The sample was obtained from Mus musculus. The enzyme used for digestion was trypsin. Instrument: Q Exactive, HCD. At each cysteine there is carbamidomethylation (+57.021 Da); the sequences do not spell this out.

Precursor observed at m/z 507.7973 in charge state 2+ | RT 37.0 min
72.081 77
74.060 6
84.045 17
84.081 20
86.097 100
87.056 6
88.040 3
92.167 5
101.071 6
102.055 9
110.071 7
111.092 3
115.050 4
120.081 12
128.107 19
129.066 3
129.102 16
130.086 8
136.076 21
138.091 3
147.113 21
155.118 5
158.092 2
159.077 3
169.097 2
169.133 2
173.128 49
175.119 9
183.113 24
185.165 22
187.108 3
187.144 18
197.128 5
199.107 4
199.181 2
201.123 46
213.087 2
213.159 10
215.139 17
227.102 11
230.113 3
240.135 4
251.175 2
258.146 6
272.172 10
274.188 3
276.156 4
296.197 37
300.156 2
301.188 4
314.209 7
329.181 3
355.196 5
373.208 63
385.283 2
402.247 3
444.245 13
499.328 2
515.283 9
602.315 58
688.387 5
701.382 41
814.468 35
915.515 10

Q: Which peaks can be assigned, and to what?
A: y1 +K 147.11, y2 +E 276.16, y3 +P 373.21, y4 +A 444.25, y5 +A 515.28, y5^2+ 258.15, y6 +S 602.32, y7 +V 701.38, y8 +L 814.47, y9 +T 915.52, b2 +VT 201.12, b3 +L 314.21, y1-18 129.10, y1-17 130.09, y3-18 355.20, b2-18 183.11, b3-18 296.20, a2 173.13, int. SA 159.08, int. AP 169.10, int. LV-28 185.17, int. VS 187.11, int. TL-28 187.14, int. TL-18 197.13, int. PE-28 199.11, int. LV 213.16, int. TL 215.14, int. PE 227.10, int. SAA 230.11, int. AAP 240.14, int. VSAA 329.18, imm. V 72.08, imm. T 74.06, imm. E-18 84.05, imm. K-17 84.08, imm. L/I 86.10, imm. E 102.06

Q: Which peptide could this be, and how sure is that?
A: VTLVSAAPEK
Match confidence: very high
Next best: none